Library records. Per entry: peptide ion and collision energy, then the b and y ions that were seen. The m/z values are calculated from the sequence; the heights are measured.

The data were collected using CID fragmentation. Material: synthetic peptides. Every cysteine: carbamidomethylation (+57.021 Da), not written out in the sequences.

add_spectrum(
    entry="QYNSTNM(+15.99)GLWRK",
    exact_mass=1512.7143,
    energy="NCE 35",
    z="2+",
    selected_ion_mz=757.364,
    data=[(292.129, 8, "b2+"), (303.214, 10, "y2+"), (406.172, 9, "b3+"), (489.293, 55, "y3+"), (493.204, 5, "b4+"), (511.266, 15, "y8++"), (594.252, 11, "b5+"), (602.377, 12, "y4+"), (611.803, 53, "y10++"), (659.399, 27, "y5+"), (684.312, 84, "b11++"), (693.335, 100, "y11++"), (708.295, 37, "b6+"), (806.434, 7, "y6+"), (855.330, 2, "b7+"), (912.352, 4, "b8+"), (920.477, 11, "y7+"), (1021.525, 10, "y8+"), (1025.436, 5, "b9+"), (1108.557, 12, "y9+"), (1211.515, 5, "b10+"), (1222.600, 14, "y10+"), (1367.616, 9, "b11+"), (1385.663, 5, "y11+")]
)

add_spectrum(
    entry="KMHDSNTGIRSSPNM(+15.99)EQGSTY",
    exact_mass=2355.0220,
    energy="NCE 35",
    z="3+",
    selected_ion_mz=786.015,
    data=[(260.143, 1, "b2+"), (283.129, 9, "y2+"), (357.155, 1, "b6++"), (370.161, 2, "y3+"), (397.202, 1, "b3+"), (407.679, 1, "b7++"), (427.182, 2, "y4+"), (436.190, 1, "b8++"), (492.732, 3, "b9++"), (512.229, 4, "b4+"), (555.241, 6, "y5+"), (570.783, 9, "b10++"), (599.261, 1, "b5+"), (614.299, 6, "b11++"), (657.815, 42, "b12++"), (684.284, 4, "y6+"), (686.794, 5, "y12++"), (706.341, 3, "b13++"), (713.304, 1, "b6+"), (743.336, 1, "y13++"), (763.362, 9, "b14++"), (771.846, 1, "y14++"), (814.351, 2, "b7+"), (822.370, 1, "y15++"), (831.319, 2, "y7+"), (836.880, 28, "b15++"), (871.373, 1, "b8+"), (879.392, 1, "y16++"), (901.401, 27, "b16++"), (922.908, 5, "y17++"), (945.362, 1, "y8+"), (965.431, 100, "b17++"), (980.421, 2, "y18++"), (993.941, 90, "b18++"), (1037.458, 44, "b19++"), (1042.415, 12, "y9+"), (1048.951, 3, "y19++"), (1087.981, 37, "b20++"), (1114.471, 2, "y20++"), (1129.447, 2, "y10+"), (1140.558, 1, "b10+"), (1216.479, 3, "y11+"), (1227.590, 1, "b11+"), (1314.622, 1, "b12+"), (1372.580, 1, "y12+"), (1411.675, 1, "b13+"), (1485.664, 1, "y13+"), (1542.685, 1, "y14+"), (1643.733, 1, "y15+"), (1844.808, 1, "y17+")]
)

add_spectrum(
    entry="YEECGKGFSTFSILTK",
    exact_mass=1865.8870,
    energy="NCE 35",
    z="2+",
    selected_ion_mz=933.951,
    data=[(293.113, 5, "b2+"), (361.245, 12, "y3+"), (422.156, 5, "b3+"), (474.329, 7, "y4+"), (486.200, 1, "b8++"), (522.292, 1, "y9++"), (561.361, 8, "y5+"), (580.240, 2, "b10++"), (582.186, 7, "b4+"), (614.850, 7, "y11++"), (639.208, 9, "b5+"), (643.361, 5, "y12++"), (697.290, 2, "b12++"), (708.429, 7, "y6+"), (723.376, 45, "y13++"), (753.832, 4, "b13++"), (767.303, 20, "b6+"), (787.898, 60, "y14++"), (809.477, 13, "y7+"), (810.374, 9, "b14++"), (824.324, 9, "b7+"), (852.419, 10, "y15++"), (860.898, 11, "b15++"), (896.509, 45, "y8+"), (971.393, 16, "b8+"), (1043.577, 17, "y9+"), (1058.425, 7, "b9+"), (1100.599, 100, "y10+"), (1159.472, 4, "b10+"), (1228.694, 10, "y11+"), (1285.715, 21, "y12+"), (1306.541, 8, "b11+"), (1393.573, 4, "b12+"), (1445.746, 6, "y13+"), (1506.657, 14, "b13+"), (1574.788, 2, "y14+"), (1619.741, 14, "b14+"), (1703.831, 3, "y15+"), (1720.789, 5, "b15+")]
)

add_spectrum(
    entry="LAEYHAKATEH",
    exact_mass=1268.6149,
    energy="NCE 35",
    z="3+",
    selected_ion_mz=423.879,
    data=[(156.077, 2, "y1+"), (185.128, 10, "b2+"), (193.587, 1, "y3++"), (229.106, 1, "y4++"), (285.119, 1, "y2+"), (293.153, 1, "y5++"), (307.650, 1, "b5++"), (314.171, 1, "b3+"), (328.672, 2, "y6++"), (343.169, 1, "b6++"), (386.167, 1, "y3+"), (397.201, 3, "y7++"), (407.216, 1, "b7++"), (442.735, 1, "b8++"), (457.204, 2, "y4+"), (477.234, 1, "b4+"), (478.733, 28, "y8++"), (493.259, 1, "b9++"), (543.254, 100, "y9++"), (557.780, 3, "b10++"), (578.773, 45, "y10++"), (585.299, 1, "y5+"), (614.293, 1, "b5+"), (656.336, 1, "y6+"), (685.330, 1, "b6+"), (793.395, 1, "y7+"), (813.425, 1, "b7+"), (884.462, 1, "b8+"), (956.458, 1, "y8+")]
)

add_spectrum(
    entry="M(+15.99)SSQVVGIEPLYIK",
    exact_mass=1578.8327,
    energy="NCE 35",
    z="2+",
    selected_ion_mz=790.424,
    data=[(235.075, 3, "b2+"), (260.197, 4, "y2+"), (322.107, 2, "b3+"), (423.260, 6, "y3+"), (438.265, 2, "y7++"), (450.165, 4, "b4+"), (516.310, 1, "y9++"), (536.344, 1, "y4+"), (549.234, 25, "b5+"), (565.845, 1, "y10++"), (629.874, 2, "y11++"), (633.397, 32, "y5+"), (648.302, 33, "b6+"), (673.390, 2, "y12++"), (705.324, 6, "b7+"), (762.440, 63, "y6+"), (818.408, 29, "b8+"), (875.524, 11, "y7+"), (932.545, 100, "y8+"), (947.450, 17, "b9+"), (1031.614, 64, "y9+"), (1044.503, 1, "b10+"), (1130.682, 17, "y10+"), (1157.587, 5, "b11+"), (1258.741, 10, "y11+"), (1320.650, 11, "b12+"), (1345.773, 4, "y12+"), (1433.734, 7, "b13+")]
)

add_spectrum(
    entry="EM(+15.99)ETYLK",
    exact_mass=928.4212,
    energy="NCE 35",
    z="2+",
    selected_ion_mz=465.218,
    data=[(147.113, 25, "y1+"), (260.197, 54, "y2+"), (277.085, 3, "b2+"), (327.179, 1, "y5++"), (400.697, 5, "y6++"), (406.128, 2, "b3+"), (423.260, 100, "y3+"), (507.176, 1, "b4+"), (524.308, 64, "y4+"), (653.350, 84, "y5+"), (670.239, 1, "b5+"), (783.323, 3, "b6+"), (800.386, 1, "y6+")]
)

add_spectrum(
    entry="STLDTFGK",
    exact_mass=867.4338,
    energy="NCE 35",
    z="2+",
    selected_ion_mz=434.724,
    data=[(147.113, 1, "y1+"), (189.087, 29, "b2+"), (204.134, 3, "y2+"), (284.142, 14, "y5++"), (302.171, 2, "b3+"), (340.684, 5, "y6++"), (351.203, 2, "y3+"), (391.208, 2, "y7++"), (417.198, 8, "b4+"), (452.250, 6, "y4+"), (518.246, 1, "b5+"), (567.277, 29, "y5+"), (665.314, 1, "b6+"), (680.361, 100, "y6+"), (722.336, 1, "b7+"), (781.409, 1, "y7+")]
)

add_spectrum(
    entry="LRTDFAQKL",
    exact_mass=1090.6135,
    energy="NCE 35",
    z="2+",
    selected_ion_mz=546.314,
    data=[(260.197, 15, "y2+"), (270.192, 2, "b2+"), (317.171, 1, "b5++"), (352.690, 4, "b6++"), (361.198, 1, "y6++"), (371.240, 5, "b3+"), (388.255, 2, "y3+"), (411.721, 1, "y7++"), (416.719, 2, "b7++"), (459.293, 3, "y4+"), (480.767, 3, "b8++"), (486.267, 30, "b4+"), (489.772, 52, "y8++"), (606.361, 17, "y5+"), (633.336, 14, "b5+"), (704.373, 43, "b6+"), (721.388, 2, "y6+"), (822.436, 3, "y7+"), (832.431, 100, "b7+"), (960.526, 5, "b8+"), (978.537, 1, "y8+")]
)

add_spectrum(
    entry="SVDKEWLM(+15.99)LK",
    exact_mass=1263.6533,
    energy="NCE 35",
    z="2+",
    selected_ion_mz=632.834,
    data=[(187.108, 3, "b2+"), (260.197, 10, "y2+"), (280.140, 1, "b5++"), (302.135, 7, "b3+"), (373.179, 4, "b6++"), (407.232, 26, "y3+"), (418.223, 1, "y6++"), (429.721, 2, "b7++"), (430.230, 8, "b4+"), (482.270, 27, "y7++"), (503.239, 4, "b8++"), (520.316, 26, "y4+"), (539.784, 100, "y8++"), (559.272, 37, "b5+"), (589.318, 5, "y9++"), (706.396, 72, "y5+"), (745.352, 14, "b6+"), (835.438, 80, "y6+"), (858.436, 21, "b7+"), (963.533, 14, "y7+"), (1005.471, 15, "b8+"), (1078.560, 33, "y8+"), (1118.555, 13, "b9+"), (1177.629, 1, "y9+")]
)

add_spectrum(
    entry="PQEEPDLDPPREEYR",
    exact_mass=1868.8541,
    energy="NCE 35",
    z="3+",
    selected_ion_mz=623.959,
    data=[(175.119, 1, "y1+"), (226.119, 4, "b2+"), (234.116, 1, "y3++"), (298.637, 1, "y4++"), (338.182, 13, "y2+"), (355.161, 2, "b3+"), (376.688, 1, "y5++"), (425.214, 1, "y6++"), (467.225, 2, "y3+"), (473.741, 100, "y7++"), (484.204, 7, "b4+"), (531.254, 1, "y8++"), (581.257, 1, "b5+"), (587.796, 9, "y9++"), (596.267, 1, "y4+"), (637.804, 1, "b11++"), (645.310, 1, "y10++"), (693.836, 13, "y11++"), (696.284, 4, "b6+"), (702.326, 1, "b12++"), (752.369, 1, "y5+"), (758.357, 6, "y12++"), (766.847, 5, "b13++"), (809.368, 1, "b7+"), (822.879, 22, "y13++"), (848.378, 1, "b14++"), (849.421, 1, "y6+"), (886.908, 3, "y14++"), (924.395, 34, "b8+"), (946.474, 6, "y7+"), (1021.447, 1, "b9+"), (1061.501, 1, "y8+"), (1118.500, 1, "b10+"), (1174.585, 1, "y9+")]
)

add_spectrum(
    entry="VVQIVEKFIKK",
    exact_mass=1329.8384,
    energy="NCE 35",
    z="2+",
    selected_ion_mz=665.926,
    data=[(199.144, 10, "b2+"), (275.208, 15, "y2+"), (327.203, 68, "b3+"), (332.231, 1, "y5++"), (388.292, 11, "y3+"), (396.753, 1, "y6++"), (398.750, 1, "b7++"), (440.287, 32, "b4+"), (446.287, 1, "y7++"), (472.284, 2, "b8++"), (502.829, 9, "y8++"), (535.360, 43, "y4+"), (539.355, 28, "b5+"), (566.858, 100, "y9++"), (592.874, 5, "b10++"), (616.392, 34, "y10++"), (668.398, 4, "b6+"), (792.498, 53, "y6+"), (796.493, 9, "b7+"), (891.566, 87, "y7+"), (943.561, 30, "b8+"), (1004.650, 74, "y8+"), (1056.645, 89, "b9+"), (1132.709, 34, "y9+"), (1184.740, 29, "b10+"), (1231.777, 1, "y10+")]
)

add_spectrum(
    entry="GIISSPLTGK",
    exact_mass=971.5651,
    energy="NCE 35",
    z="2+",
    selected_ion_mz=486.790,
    data=[(147.113, 1, "y1+"), (171.113, 18, "b2+"), (204.134, 3, "y2+"), (258.163, 2, "y5++"), (284.197, 31, "b3+"), (301.679, 1, "y6++"), (305.182, 6, "y3+"), (345.195, 1, "y7++"), (371.229, 21, "b4+"), (401.737, 86, "y8++"), (418.266, 1, "y4+"), (458.261, 9, "b5+"), (458.279, 9, "y9++"), (515.319, 24, "y5+"), (555.314, 1, "b6+"), (602.351, 39, "y6+"), (668.398, 4, "b7+"), (689.383, 100, "y7+"), (769.445, 4, "b8+"), (802.467, 72, "y8+"), (826.467, 1, "b9+"), (915.551, 1, "y9+")]
)

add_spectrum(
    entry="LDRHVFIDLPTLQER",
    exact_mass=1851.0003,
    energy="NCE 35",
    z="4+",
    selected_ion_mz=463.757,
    data=[(152.584, 1, "y2++"), (174.764, 5, "b4+++"), (175.119, 5, "y1+"), (193.113, 1, "b3++"), (207.787, 2, "b5+++"), (216.614, 2, "y3++"), (229.118, 3, "b2+"), (256.810, 1, "b6+++"), (261.643, 8, "b4++"), (273.156, 3, "y4++"), (294.505, 2, "b7+++"), (304.162, 18, "y2+"), (311.177, 30, "b5++"), (372.206, 3, "y6++"), (384.711, 23, "b6++"), (385.219, 18, "b3+"), (402.893, 33, "b10+++"), (432.220, 80, "y3+"), (436.575, 10, "b11+++"), (441.253, 12, "b7++"), (474.270, 9, "b12+++"), (498.767, 100, "b8++"), (516.956, 4, "b13+++"), (522.278, 33, "b4+"), (542.803, 1, "y9++"), (545.304, 9, "y4+"), (555.309, 80, "b9++"), (559.970, 2, "b14+++"), (580.313, 1, "y14+++"), (603.835, 6, "b10++"), (616.338, 1, "y10++"), (621.347, 12, "b5+"), (646.352, 6, "y5+"), (654.359, 12, "b11++"), (710.901, 1, "b12++"), (734.401, 1, "y12++"), (743.405, 1, "y6+"), (768.415, 3, "b6+"), (774.930, 1, "b13++"), (812.452, 1, "y13++"), (839.452, 2, "b14++"), (856.489, 1, "y7+"), (881.499, 1, "b7+"), (996.526, 3, "b8+"), (1109.610, 2, "b9+")]
)